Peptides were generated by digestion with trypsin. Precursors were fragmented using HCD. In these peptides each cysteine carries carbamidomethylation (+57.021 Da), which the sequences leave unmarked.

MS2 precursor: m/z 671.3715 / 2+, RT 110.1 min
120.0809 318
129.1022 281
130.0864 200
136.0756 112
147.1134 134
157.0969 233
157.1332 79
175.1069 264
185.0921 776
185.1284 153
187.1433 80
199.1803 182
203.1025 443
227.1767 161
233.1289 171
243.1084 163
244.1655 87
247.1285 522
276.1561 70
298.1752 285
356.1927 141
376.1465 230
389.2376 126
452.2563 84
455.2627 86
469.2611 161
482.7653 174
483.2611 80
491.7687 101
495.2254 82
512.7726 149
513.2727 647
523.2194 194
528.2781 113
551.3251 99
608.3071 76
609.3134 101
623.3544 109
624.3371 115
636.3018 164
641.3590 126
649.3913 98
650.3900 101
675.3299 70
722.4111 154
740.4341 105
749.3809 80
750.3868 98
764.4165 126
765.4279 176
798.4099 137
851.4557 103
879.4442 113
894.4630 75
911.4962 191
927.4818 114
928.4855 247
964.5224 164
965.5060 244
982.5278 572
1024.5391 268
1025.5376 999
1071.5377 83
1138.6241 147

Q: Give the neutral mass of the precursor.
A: The neutral mass is 1340.728 Da, from (m/z − 1.00728) × 2.

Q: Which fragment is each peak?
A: y_2 247.1285, b_2 185.1284, b_6 528.2781, b_7 641.3590, b_8 740.4341, b_10 911.4962, b_11 982.5278, b_7-18 623.3544, b_7-17 624.3371, b_8-18 722.4111, b_10-17 894.4630, b_11-18 964.5224, b_11-17 965.5060, a_2 157.1332, GAN internal 243.1084, GANI internal 356.1927

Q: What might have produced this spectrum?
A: LATGANIVGNALID
Match confidence: very strong, 99%

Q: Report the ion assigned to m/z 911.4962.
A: m/z 911.4962 represents b_10, namely the first 10 residues (LATGANIVGN), charge 1+.

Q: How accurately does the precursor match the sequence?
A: The theoretical m/z is 671.3723, which gives an error of -1.1 ppm.

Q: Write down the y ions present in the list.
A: y2.